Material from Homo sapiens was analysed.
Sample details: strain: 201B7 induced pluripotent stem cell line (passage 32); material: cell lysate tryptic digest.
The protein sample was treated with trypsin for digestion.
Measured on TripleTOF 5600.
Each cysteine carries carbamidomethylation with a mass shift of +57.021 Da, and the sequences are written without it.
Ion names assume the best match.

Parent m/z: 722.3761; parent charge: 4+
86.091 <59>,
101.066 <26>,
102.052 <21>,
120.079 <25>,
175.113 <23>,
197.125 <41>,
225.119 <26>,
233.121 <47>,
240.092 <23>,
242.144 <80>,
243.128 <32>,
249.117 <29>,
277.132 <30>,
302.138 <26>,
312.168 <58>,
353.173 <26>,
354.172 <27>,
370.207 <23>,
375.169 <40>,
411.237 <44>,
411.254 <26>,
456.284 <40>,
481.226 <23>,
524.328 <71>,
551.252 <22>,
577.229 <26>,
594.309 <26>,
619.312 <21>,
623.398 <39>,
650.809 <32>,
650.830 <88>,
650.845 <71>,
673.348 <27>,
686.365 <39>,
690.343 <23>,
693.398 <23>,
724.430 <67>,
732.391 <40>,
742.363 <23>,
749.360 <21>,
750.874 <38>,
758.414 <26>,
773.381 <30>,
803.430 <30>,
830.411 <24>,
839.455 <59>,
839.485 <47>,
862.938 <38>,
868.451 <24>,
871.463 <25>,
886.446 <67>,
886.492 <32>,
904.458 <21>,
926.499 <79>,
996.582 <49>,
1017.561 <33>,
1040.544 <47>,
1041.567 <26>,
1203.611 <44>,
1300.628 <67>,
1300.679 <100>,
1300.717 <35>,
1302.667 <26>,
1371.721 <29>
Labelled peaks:
mz,ion
411.254,y3
524.328,y4
623.398,y5
839.485,y7
926.499,y8
1040.544,y9
1203.611,y10
1300.679,y11
650.830,y11++
1371.721,y12
686.365,y12++
750.874,y13++
871.463,y15++
456.284,b4
732.391,b6
803.430,b7
1017.561,b9
411.237,y7-H2O++
742.363,y13-NH3++
862.938,y15-NH3++
225.119,b2-NH3
370.207,internal-LQQ
577.229,internal-PYNSD
120.079,Imm-F
Rank 1: IQLTFEATLQQLEAPYNSDTVLVHR
ID confidence: 99%
Calculated monoisotopic mass: 2885.4923 Da | Error: -5.9 ppm | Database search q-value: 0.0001 | Source protein: Lysine-specific histone demethylase 1A (KDM1A, O60341) | Location: 227-251 | Order taken from the database: I1-T4, F5-E6, T8-L9, Q11-L12, D19-T20, V23-R25